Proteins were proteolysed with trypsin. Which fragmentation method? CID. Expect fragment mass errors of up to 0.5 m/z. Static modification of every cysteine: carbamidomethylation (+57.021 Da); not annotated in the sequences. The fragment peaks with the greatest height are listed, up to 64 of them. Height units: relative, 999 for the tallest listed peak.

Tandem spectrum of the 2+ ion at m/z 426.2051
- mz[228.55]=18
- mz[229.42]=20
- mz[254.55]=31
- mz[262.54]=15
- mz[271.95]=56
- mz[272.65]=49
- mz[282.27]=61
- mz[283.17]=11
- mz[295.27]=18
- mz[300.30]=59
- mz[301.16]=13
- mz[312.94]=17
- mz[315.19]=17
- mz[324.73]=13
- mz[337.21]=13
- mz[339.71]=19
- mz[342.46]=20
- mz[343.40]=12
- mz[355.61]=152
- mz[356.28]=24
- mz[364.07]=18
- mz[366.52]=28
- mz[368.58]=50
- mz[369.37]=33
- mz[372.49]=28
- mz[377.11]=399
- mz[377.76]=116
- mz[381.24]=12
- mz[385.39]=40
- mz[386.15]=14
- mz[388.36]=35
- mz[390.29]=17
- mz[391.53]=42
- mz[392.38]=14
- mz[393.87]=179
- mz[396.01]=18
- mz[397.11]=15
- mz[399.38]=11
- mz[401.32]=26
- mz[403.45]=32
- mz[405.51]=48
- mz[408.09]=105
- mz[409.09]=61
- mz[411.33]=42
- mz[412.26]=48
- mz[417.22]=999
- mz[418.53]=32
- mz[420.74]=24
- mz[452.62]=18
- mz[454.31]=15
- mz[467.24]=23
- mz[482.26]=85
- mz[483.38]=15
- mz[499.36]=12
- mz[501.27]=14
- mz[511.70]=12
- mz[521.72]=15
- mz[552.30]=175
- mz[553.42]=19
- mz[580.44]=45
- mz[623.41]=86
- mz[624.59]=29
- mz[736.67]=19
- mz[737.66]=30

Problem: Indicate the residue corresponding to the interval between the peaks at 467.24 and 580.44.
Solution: With a residue mass of 113.08, leucine or isoleucine (L/I) matches the gap of 113.20.

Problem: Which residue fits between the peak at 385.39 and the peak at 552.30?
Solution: A residue mass of 167.00, that of serine (S) with phosphorylation, matches the observed gap of 166.91.

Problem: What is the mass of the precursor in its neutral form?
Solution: Applying (m/z − 1.00728) × 2 yields 850.396 Da.

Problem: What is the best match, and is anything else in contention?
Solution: {"DLAS(+79.97)LPR": 0.95}

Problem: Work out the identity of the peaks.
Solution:
385.39,y3+
552.30,y4+
623.41,y5+
300.30,b3+
467.24,b4+
580.44,b5+
282.27,b3-H2O+
482.26,b5-H3PO4+
377.11,p-H3PO4++
417.22,p-H2O++
483.38,b5-H3PO4+ isotope
553.42,y4+ isotope
624.59,y5+ isotope

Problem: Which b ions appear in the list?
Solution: b3, b4 and b5.

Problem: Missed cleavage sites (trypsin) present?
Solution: Missed sites: 0.

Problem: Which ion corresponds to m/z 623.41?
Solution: The peak at m/z 623.41 is assigned to y5+, which represents the last 5 residues (ASLPR), charge 1+.